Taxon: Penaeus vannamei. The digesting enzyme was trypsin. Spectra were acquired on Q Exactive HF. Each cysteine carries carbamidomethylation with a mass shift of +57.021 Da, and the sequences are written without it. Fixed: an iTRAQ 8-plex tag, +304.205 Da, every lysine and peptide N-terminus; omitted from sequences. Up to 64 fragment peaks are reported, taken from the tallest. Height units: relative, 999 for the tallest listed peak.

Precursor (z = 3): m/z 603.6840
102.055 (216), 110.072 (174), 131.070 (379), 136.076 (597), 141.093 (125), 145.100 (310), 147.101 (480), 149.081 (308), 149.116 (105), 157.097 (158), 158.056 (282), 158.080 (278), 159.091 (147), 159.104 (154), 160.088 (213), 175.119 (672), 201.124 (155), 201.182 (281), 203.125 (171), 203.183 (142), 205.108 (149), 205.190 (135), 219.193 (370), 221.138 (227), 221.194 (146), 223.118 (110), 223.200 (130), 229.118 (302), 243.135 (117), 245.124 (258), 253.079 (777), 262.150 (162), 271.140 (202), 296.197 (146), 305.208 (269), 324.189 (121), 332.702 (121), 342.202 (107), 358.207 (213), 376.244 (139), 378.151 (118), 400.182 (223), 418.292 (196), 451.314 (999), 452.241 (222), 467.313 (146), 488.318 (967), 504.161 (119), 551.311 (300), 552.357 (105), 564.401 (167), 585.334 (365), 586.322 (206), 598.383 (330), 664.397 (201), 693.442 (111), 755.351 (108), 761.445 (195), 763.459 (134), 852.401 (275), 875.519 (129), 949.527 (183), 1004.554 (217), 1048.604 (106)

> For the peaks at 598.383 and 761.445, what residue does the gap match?
Spacing 163.062 -> tyrosine (Y), residue mass 163.063.

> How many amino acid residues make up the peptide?
The peptide is 10 residues long.

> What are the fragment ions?
- 136.076: Y immonium
- 305.208: cleaved tag
- 451.314: y1
- 452.241: b1
- 551.311: b2
- 598.383: y2
- 664.397: b3
- 761.445: y3
- 763.459: b4
- 949.527: b6
- 1048.604: b7

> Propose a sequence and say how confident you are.
M[Oxidation]VLVN[Deamidated]AVYFK (very high)

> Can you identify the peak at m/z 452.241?
At m/z 452.241: b1, corresponding to the first residue (M), charge 1+.

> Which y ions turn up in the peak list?
y1, y2 and y3.